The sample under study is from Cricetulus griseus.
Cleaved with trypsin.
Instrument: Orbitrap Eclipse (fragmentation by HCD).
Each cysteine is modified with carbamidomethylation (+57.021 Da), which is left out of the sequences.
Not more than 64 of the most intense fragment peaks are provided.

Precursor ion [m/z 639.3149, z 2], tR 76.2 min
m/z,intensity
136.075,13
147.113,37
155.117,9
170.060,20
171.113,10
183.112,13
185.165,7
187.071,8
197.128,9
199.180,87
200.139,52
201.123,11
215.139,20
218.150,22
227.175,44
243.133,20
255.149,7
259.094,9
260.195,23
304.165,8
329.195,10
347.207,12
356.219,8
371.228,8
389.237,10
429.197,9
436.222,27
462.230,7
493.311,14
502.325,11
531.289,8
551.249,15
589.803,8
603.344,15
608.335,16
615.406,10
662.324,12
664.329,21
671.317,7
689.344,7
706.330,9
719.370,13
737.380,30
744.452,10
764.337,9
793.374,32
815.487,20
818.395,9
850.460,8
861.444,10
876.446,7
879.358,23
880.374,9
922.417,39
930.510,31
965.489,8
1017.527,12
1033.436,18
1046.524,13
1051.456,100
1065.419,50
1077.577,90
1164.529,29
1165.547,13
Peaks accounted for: 147.113 is y1 +K | 218.150 is y2 +A | 436.222 is y4 +SM | 551.249 is y5 +D | 664.329 is y6 +L | 793.374 is y7 +E | 922.417 is y8 +E | 1051.456 is y9 +E | 227.175 is b2 +IL | 356.219 is b3 +E | 201.123 is y2-17 | 199.180 is a2
Putative peptide: ILEEELDSMAK
Estimated probability: 0.99
Molecular formula: C54H92N12O21S
Error: -5.3 ppm
Intensity explained: 35%
Backbone bonds with an ion: 8 of 10
Neutral mass: 1276.615 Da
Further peaks fit a co-eluting peptide: AKFDAELLEIK/2 at m/z 638.86, with 200.139 is b2 | 260.195 is y2 | 347.207 is b3 | 389.237 is y3 | 502.325 is y4 | 615.406 is y5 | 744.452 is y6 | 815.487 is y7 | 930.510 is y8 | 1017.527 is b9 | 1077.577 is y9